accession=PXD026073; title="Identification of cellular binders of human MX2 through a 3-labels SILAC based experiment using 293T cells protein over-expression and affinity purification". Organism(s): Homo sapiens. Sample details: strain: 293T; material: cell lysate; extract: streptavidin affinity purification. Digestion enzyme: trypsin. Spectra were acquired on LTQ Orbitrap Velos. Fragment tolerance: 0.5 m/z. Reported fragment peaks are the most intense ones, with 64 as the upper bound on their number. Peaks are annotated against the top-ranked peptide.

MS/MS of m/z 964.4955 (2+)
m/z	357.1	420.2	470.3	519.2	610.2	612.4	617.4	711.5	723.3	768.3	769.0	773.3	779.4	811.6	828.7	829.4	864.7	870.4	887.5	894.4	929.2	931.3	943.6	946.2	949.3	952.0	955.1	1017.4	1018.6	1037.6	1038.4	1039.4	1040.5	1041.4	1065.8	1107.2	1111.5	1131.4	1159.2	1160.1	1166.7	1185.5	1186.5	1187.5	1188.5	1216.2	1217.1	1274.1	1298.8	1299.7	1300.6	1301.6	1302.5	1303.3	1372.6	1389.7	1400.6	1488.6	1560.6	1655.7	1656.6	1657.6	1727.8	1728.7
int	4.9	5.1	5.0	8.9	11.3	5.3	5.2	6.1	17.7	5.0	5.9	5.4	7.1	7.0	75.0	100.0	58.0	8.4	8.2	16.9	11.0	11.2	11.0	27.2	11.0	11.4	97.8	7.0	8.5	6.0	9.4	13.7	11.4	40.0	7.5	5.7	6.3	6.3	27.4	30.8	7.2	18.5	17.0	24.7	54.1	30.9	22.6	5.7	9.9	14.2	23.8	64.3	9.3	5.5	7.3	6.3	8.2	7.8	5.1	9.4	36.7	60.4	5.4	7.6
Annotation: 779.4: y7, 894.4: y8, 1041.4: y9, 1188.5: y10, 1301.6: y11, 1400.6: y12, 1560.6: y13, 1657.6: y14, 829.4: y14^2, 1728.7: y15, 864.7: y15^2, 887.5: b8, 519.2: y5-H2O, 610.2: b6-NH3, 723.3: b7-NH3, 870.4: b8-NH3, 1017.4: b9-NH3, 1131.4: b10-H2O, 1488.6: b13-H2O, 955.1: precursor-H2O^2, 1302.5: y11+i
Sequence: QAAPC[+57.0215]VLFFDELDSIAK[+4.0251], probability 0.99
Modified residues: carbamidomethylation on C5 and a SILAC label on K17
Theoretical neutral mass: 1926.9699 Da
Explained intensity: 51%
Bonds covered: 9 of 16
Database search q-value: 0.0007
Source protein: Transitional endoplasmic reticulum ATPase (VCP, P55072)
Location: 568-584
Protein's organism: Homo sapiens